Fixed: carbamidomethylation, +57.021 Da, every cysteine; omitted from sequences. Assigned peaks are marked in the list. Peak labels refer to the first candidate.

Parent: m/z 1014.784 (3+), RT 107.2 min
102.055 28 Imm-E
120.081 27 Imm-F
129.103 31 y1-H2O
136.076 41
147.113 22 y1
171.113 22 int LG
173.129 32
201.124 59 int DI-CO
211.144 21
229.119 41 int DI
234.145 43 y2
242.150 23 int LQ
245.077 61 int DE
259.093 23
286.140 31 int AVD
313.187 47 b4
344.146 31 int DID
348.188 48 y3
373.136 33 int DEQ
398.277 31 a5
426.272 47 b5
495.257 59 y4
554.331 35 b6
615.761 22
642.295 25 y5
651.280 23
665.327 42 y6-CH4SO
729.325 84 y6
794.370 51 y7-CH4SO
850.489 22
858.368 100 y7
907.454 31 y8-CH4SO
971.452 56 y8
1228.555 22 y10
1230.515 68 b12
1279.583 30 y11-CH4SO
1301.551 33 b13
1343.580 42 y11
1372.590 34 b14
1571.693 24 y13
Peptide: AALGLQDSDDEDAAVDIDEQIESM[Oxidation]FNSK (firm, 99%)
Monoisotopic mass: 3041.3295 Da
Explained intensity: 88%
Bonds covered: 17 of 27
From protein: Probable ATP-dependent RNA helicase DDX46 (DDX46, Q7L014)
Neutral mass: 3041.330 Da

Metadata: Taxonomy: Homo sapiens. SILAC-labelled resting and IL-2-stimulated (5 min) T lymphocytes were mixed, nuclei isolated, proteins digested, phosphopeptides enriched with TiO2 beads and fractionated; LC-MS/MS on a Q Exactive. Digestion enzyme: trypsin. These are HCD spectra.